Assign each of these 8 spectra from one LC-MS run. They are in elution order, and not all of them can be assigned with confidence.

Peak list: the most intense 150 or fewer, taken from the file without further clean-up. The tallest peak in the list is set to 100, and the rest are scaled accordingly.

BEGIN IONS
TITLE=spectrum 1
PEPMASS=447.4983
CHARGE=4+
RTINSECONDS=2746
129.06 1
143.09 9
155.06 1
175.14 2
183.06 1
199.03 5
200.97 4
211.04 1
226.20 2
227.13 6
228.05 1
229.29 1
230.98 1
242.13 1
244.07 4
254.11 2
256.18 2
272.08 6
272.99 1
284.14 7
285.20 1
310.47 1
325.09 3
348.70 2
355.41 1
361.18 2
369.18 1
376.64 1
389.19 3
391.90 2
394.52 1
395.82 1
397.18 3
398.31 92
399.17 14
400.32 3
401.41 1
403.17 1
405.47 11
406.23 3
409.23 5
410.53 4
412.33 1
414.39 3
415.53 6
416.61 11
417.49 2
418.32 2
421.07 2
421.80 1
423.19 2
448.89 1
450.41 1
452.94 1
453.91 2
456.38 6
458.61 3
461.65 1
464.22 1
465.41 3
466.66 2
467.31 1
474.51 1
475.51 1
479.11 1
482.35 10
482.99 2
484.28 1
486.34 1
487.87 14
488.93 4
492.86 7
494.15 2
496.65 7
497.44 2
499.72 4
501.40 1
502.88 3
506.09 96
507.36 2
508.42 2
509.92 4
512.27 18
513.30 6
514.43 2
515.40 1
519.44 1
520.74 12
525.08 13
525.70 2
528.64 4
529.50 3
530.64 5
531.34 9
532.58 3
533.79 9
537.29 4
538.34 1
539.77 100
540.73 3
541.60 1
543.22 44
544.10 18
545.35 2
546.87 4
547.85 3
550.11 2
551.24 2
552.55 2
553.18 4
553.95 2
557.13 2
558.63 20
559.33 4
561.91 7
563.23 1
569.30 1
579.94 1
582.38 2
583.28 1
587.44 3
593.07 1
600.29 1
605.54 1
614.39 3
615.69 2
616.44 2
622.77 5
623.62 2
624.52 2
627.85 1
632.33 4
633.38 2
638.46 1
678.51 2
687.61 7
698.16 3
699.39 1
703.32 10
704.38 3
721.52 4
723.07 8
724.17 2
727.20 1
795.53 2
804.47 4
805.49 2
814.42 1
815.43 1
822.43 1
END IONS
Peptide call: (+57.02)-ITAAEALKHPWISHR
Posterior probability: 75%
Also possible: none
Peak assignments:
  143.09 a1+
  272.08 b2+
  398.31 y6++
  482.35 y12+++
  487.87 b9-H2O++
  506.09 y13+++
  512.27 y4+
  513.30 y4+ isotope
  525.08 b5-H2O+
  539.77 y14+++
  543.22 b5+
  544.10 b5+ isotope
  723.07 y12++

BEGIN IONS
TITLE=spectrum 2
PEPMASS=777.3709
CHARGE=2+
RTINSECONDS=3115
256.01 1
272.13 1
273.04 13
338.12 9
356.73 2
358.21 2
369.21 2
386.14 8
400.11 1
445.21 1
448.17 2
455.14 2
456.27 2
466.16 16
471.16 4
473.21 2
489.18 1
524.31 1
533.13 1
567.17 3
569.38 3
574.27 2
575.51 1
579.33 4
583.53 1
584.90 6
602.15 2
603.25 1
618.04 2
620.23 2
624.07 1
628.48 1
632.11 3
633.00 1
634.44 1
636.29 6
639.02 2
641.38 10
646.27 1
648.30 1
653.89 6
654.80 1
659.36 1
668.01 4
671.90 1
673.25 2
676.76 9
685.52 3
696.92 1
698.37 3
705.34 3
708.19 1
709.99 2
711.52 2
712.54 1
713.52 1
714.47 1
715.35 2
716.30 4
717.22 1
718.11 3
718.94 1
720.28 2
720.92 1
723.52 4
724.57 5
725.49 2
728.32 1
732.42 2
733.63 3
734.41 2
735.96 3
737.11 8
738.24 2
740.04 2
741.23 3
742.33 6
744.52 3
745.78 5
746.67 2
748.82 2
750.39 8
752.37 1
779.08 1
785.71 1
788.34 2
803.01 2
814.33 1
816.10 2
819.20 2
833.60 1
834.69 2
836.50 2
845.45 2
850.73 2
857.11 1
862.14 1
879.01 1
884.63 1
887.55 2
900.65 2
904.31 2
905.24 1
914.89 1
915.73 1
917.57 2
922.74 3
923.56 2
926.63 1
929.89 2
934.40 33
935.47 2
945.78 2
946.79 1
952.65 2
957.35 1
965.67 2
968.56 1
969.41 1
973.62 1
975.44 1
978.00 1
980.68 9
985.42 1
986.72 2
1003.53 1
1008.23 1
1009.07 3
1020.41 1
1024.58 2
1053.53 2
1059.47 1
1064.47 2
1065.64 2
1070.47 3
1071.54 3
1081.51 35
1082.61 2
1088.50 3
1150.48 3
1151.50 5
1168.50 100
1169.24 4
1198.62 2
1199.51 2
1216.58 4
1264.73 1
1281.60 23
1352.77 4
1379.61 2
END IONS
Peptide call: NSAISFDNS(-18.01)GIQYR
Posterior probability: 60%
Also possible: NSAISFD(-18.01)NSGIQYR, probability 25%
Positional isomers that this scan does not fully resolve.
Peak assignments (first sequence):
  273.04 b3+
  338.12 y2+
  358.21 a4+
  386.14 b4+
  448.17 y3-H2O+
  456.27 b5-NH3+
  466.16 y3+
  473.21 b5+
  579.33 y4+
  620.23 b6+
  636.29 y5+
  641.38 y11++
  676.76 y12++
  705.34 y6+
  720.28 y13++
  934.40 y8+
  935.47 y8+ isotope
  1064.47 y9-NH3+
  1070.47 b11-H2O+
  1081.51 y9+
  1082.61 y9+ isotope
  1088.50 b11+
  1150.48 y10-H2O+
  1151.50 y10-NH3+
  1168.50 y10+
  1216.58 b12+
  1281.60 y11+
  1352.77 y12+
  1379.61 b13+

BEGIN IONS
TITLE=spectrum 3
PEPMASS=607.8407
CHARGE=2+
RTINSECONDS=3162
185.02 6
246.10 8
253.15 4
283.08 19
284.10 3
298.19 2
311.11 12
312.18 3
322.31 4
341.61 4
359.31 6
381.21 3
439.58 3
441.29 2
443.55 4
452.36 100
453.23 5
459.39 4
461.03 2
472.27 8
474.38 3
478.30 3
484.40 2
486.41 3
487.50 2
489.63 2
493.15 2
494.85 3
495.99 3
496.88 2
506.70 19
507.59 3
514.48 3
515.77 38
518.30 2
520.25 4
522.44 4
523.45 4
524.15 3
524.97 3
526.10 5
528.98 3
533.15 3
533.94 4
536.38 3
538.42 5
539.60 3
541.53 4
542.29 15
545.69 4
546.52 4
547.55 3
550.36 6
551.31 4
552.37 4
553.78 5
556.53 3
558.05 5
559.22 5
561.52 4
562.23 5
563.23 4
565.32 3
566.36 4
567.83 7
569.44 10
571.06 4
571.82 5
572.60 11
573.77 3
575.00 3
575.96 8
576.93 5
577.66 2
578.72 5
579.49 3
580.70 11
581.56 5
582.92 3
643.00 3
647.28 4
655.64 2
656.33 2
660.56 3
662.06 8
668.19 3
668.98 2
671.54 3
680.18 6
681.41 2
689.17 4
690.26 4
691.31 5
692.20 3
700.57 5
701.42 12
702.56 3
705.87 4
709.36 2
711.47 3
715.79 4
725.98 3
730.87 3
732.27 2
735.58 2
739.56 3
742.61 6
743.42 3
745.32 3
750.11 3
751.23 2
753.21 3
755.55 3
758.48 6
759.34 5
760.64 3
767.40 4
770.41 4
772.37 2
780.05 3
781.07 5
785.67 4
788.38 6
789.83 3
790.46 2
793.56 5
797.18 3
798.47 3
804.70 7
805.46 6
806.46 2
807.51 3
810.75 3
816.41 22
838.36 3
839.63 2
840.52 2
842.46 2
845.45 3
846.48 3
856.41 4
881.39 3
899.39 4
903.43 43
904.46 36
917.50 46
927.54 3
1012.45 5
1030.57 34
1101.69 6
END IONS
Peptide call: IALTDNS(+27.99)LIAR
Posterior probability: 45%
Also possible: IALT(+27.99)DNSLIAR, probability 15%
Positional isomers that this scan does not fully resolve.
Peak assignments (first sequence):
  246.10 y2+
  298.19 b3+
  359.31 y3+
  381.21 b4-H2O+
  472.27 y4+
  506.70 y9-H2O++
  515.77 y9++
  542.29 y10-H2O++
  569.44 y5-H2O+
  701.42 y6+
  702.56 y6+ isotope
  816.41 y7+
  856.41 b8+
  917.50 y8+
  1030.57 y9+

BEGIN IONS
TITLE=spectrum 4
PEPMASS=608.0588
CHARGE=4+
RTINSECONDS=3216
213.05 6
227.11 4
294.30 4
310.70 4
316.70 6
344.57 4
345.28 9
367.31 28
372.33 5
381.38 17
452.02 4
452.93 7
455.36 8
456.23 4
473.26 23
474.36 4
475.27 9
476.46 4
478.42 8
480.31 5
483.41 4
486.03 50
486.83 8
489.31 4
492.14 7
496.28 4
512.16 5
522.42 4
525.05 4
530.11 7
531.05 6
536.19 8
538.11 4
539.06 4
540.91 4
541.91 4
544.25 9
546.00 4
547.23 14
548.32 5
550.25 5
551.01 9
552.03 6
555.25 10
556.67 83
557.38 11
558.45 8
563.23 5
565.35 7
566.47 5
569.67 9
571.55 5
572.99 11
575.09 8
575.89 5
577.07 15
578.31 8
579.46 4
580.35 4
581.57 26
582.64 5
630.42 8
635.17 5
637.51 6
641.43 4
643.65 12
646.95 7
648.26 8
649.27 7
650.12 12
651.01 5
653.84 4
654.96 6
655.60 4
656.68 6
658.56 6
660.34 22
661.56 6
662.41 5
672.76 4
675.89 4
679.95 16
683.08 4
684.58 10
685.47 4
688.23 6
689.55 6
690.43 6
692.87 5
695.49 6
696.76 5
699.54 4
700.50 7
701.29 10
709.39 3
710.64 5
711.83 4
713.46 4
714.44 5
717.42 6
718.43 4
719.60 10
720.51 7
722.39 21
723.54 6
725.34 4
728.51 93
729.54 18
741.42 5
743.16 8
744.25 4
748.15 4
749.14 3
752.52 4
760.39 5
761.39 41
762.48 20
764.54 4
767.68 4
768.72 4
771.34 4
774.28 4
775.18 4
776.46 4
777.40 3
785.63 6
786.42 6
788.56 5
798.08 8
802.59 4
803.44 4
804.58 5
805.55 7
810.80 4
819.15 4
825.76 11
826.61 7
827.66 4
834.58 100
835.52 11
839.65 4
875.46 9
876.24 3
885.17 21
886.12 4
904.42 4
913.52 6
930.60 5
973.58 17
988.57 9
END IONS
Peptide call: GRFWITPDPYHKDDNIQIGR isolated at M+1
Posterior probability: 98%
Also possible: none
Bonds covered: 8 of 19 | Order not fixed by the main ion series: G1-W4, P7-D8, Y10-D14, N15-I16, I18-R20
Peak assignments:
  345.28 y3+
  381.38 b6++
  473.26 y4+
  474.36 y4+ isotope
  486.03 y12+++
  547.23 b4+
  548.32 b4+ isotope
  556.67 y14+++
  577.07 b14+++
  660.34 b5+
  679.95 y11++
  728.51 y12++
  761.39 b6+
  762.48 b6+ isotope
  834.58 y14++
  885.17 y15++
  973.58 b8+

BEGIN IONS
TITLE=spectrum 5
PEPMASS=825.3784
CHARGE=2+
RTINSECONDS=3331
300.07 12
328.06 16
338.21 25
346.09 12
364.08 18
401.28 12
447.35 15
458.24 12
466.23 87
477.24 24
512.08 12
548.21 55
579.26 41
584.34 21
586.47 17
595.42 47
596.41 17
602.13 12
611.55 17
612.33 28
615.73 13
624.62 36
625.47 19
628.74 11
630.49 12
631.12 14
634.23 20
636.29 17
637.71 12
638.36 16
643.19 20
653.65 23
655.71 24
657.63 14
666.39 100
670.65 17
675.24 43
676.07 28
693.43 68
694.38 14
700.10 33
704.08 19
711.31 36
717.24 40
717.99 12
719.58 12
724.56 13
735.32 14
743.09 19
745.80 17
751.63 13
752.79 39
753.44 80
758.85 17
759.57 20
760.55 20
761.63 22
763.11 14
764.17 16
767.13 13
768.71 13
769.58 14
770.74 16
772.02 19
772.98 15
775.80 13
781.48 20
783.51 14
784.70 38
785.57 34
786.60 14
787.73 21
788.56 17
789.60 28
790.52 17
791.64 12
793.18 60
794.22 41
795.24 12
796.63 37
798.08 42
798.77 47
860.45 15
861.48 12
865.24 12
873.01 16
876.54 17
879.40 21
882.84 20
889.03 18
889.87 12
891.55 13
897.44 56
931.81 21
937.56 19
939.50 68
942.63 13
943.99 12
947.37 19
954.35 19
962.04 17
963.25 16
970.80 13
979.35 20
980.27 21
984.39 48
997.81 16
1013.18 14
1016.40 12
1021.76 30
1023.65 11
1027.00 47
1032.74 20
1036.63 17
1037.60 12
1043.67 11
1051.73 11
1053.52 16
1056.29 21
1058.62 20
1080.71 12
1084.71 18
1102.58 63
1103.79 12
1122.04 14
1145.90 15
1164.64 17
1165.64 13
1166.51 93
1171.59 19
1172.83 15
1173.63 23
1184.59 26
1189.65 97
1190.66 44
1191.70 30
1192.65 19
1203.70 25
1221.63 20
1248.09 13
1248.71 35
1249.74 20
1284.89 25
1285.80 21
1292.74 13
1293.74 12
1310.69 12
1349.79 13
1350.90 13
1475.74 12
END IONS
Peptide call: (+27.99)-STM(+15.99)LAYDASSIQYR
Posterior probability: 75%
Also possible: S(+27.99)TM(+15.99)LAYDASSIQYR, probability 10%; ST(+27.99)M(+15.99)LAYDASSIQYR, probability 5%
Positional isomers that this scan does not fully resolve.
Peak assignments (first sequence):
  338.21 y2+
  346.09 b3-H2O+
  364.08 b3+
  466.23 y3+
  477.24 b4+
  548.21 b5+
  579.26 y4+
  666.39 y5+
  711.31 b6+
  753.44 y6+
  879.40 b8-H2O+
  897.44 b8+
  939.50 y8+
  984.39 b9+
  1102.58 y9+
  1166.51 b11-H2O+
  1173.63 y10+
  1184.59 b11+
  1475.74 b13+

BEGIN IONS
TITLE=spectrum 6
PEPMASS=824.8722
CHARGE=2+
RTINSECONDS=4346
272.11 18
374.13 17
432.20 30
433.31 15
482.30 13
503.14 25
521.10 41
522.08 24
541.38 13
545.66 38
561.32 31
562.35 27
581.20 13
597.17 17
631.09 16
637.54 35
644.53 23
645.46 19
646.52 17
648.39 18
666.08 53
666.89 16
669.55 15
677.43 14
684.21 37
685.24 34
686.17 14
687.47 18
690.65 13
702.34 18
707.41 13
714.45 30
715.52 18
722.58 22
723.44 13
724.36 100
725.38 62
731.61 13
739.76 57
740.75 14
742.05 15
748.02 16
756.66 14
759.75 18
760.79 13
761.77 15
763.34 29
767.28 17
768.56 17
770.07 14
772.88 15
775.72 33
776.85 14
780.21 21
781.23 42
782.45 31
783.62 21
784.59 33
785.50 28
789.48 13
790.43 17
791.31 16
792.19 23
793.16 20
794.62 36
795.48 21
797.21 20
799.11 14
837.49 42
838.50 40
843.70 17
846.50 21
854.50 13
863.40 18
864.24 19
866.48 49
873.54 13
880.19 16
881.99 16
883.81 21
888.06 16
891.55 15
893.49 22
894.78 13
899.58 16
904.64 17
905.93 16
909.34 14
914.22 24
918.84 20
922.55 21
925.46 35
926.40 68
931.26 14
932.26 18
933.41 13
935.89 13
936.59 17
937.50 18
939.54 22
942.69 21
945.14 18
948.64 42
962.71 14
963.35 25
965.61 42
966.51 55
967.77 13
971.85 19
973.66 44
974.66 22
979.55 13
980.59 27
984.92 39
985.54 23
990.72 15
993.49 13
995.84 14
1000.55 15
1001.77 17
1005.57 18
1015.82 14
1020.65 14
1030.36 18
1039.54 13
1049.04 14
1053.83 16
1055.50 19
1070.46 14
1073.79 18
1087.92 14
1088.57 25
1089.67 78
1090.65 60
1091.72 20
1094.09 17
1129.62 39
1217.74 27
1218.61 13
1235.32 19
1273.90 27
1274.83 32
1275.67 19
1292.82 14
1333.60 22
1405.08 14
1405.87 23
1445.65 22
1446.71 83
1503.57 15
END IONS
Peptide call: (+27.99)-FTDEYQLYEDIGK
Posterior probability: 75%
Also possible: FT(+27.99)DEYQLYEDIGK, probability 10%
Positional isomers that this scan does not fully resolve.
Peak assignments (first sequence):
  374.13 b3-H2O+
  432.20 y4+
  503.14 b4-H2O+
  521.10 b4+
  561.32 y5+
  684.21 b5+
  724.36 y6+
  837.49 y7+
  925.46 b7+
  965.61 y8+
  1070.46 b8-H2O+
  1088.57 b8+
  1445.65 b11+

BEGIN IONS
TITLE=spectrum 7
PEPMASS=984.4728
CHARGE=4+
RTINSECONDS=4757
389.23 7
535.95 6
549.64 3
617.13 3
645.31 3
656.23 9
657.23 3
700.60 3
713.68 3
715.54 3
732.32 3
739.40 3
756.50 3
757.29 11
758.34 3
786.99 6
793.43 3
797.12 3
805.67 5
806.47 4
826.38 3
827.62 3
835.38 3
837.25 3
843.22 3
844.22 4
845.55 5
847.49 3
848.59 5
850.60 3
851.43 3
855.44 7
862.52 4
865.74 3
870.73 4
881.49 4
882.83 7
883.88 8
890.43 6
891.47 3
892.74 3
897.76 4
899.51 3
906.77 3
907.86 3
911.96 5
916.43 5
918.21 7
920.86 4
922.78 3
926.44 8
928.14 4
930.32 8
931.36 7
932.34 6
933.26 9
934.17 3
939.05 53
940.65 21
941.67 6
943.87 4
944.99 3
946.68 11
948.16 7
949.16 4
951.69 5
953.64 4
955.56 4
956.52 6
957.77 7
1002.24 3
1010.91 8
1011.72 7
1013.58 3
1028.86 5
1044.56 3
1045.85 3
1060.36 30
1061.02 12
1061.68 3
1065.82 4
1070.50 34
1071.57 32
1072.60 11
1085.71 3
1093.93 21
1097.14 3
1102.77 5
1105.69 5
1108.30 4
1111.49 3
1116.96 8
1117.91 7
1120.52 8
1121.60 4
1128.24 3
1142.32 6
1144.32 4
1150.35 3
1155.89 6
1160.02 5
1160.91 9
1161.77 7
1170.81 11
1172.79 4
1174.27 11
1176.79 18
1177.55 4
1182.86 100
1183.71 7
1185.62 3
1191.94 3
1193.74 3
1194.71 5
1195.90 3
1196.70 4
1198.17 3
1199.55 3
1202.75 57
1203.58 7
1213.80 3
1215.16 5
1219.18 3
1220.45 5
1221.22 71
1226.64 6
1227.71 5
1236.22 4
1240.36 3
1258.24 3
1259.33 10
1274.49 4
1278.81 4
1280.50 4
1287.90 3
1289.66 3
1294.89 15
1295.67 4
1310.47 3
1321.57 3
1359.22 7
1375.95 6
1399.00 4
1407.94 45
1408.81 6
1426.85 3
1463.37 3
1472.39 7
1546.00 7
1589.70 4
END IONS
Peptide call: IC(+57.02)DPGLTSFEPEALGNLVEGM(+15.99)DFHKFYFENLLSK isolated at M+1
Posterior probability: 95%
Also possible: none
Bonds covered: 12 of 33 | Order not fixed by the main ion series: I1-C2, P4-L6, S8-E10, P11-E12, N16-L17, G20-K34
Peak assignments:
  389.23 b3+
  656.23 b6+
  657.23 b6+ isotope
  757.29 b7+
  758.34 b7+ isotope
  939.05 y24+++
  946.68 y15++
  1010.91 y16++
  1060.36 y17++
  1093.93 y28+++
  1120.52 b10+
  1121.60 b10+ isotope
  1174.27 y19++
  1176.79 y31-H2O+++
  1182.86 y31+++
  1202.75 y20++
  1221.22 y32+++
  1259.33 y21++
  1294.89 y22++
  1407.94 y24++

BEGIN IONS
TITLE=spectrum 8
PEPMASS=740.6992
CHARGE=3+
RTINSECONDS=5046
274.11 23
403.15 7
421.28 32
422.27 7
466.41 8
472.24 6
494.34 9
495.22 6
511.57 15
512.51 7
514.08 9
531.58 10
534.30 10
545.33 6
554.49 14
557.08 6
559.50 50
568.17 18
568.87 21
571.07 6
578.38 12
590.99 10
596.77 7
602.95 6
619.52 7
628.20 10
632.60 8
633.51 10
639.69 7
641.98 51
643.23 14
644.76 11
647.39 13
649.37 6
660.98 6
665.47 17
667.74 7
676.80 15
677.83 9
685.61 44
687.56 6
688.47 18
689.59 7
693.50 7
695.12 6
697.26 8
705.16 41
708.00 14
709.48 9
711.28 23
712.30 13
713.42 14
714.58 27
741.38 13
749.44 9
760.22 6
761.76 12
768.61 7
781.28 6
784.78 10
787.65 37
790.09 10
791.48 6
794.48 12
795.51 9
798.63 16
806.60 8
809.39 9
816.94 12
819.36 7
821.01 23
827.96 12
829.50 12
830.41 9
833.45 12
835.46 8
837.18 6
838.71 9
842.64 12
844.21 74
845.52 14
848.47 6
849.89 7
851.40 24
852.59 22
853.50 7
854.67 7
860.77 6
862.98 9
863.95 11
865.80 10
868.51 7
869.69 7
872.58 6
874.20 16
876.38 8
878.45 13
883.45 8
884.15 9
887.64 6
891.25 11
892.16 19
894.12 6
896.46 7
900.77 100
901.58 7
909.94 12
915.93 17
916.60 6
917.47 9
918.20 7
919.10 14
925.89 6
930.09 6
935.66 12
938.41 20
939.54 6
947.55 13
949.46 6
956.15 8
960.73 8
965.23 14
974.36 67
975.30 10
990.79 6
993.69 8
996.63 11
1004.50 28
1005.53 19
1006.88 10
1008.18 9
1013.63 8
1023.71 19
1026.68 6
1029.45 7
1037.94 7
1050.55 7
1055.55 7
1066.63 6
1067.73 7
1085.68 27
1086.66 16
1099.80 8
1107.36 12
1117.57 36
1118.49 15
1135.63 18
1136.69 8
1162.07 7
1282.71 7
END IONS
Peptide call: IYQGTE(+57.02)ADSIFSGFLIFPSA
Posterior probability: 15%
Also possible: IYQGTEAD(+57.02)SIFSGFLIFPSA, probability 10%; (+57.02)-IYQGTEADSIFSGFLIFPSA, probability 5%
Positional isomers that this scan does not fully resolve.
Peak assignments (first sequence):
  274.11 y3+
  421.28 y4+
  422.27 y4+ isotope
  534.30 y5+
  545.33 b5-H2O+
  559.50 b10-H2O++
  641.98 b11++
  647.39 y6+
  685.61 b12++
  705.16 b13-H2O++
  749.44 b6+
  787.65 b14++
  794.48 y7+
  833.45 y8-H2O+
  844.21 b15++
  851.40 y8+
  900.77 b16++
  938.41 y9+
  939.54 y9+ isotope
  974.36 b17++
  1004.50 b9-H2O+
  1005.53 b9-H2O+ isotope
  1085.68 y10+
  1086.66 y10+ isotope
  1117.57 b10-H2O+
  1118.49 b10-H2O+ isotope
  1135.63 b10+
  1136.69 b10+ isotope
  1282.71 b11+

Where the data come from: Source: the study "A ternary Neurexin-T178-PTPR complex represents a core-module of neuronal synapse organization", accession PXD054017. Species listed for the study: Mus musculus and Rattus norvegicus. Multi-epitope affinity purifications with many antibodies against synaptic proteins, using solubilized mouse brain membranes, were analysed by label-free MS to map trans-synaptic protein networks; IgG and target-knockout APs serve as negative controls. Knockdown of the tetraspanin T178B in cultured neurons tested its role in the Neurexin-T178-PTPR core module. Recorded for this sample: material: brain membrane fraction; treatment: affinity purification with anti-GBRA1; method: Orbitrap Elite, CID top10. Protease for the digest: trypsin. Fragment masses are of low resolution, good to about 0.5 m/z.